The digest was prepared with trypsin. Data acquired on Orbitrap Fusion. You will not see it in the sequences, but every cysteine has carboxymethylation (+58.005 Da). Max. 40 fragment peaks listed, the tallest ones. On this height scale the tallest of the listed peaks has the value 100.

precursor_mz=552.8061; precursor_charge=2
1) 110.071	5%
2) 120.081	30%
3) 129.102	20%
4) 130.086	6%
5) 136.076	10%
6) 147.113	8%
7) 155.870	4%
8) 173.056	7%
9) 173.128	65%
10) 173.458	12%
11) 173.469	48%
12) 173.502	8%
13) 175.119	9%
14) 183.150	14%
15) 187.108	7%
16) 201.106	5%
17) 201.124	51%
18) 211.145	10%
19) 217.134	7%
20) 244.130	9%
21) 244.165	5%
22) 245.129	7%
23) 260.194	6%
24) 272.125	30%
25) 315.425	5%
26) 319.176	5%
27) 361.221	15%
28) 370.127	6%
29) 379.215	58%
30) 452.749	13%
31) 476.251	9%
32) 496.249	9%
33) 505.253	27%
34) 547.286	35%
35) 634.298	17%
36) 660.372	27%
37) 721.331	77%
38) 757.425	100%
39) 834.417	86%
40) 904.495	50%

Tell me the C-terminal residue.
Arginine, symbol R.

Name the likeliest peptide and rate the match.
TVFPLADVSR [almost certain]

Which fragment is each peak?
  120.08 imm(F)
  173.13 a2
  175.12 y1
  183.15 int(PL-28)
  187.11 int(VS)
  201.12 b2
  211.15 int(PL)
  245.13 y2-17
  361.22 y3
  379.22 y7(2+)
  452.75 y8(2+)
  476.25 y4
  547.29 y5
  660.37 y6
  757.43 y7
  904.50 y8
Further peaks fit a co-eluting peptide: DGVLSEWSGR, charge 2, m/z 553.27; its peaks: b2 173.06, b3 272.13, y3 319.18, y4 505.25, y5 634.30, y6 721.33, y7 834.42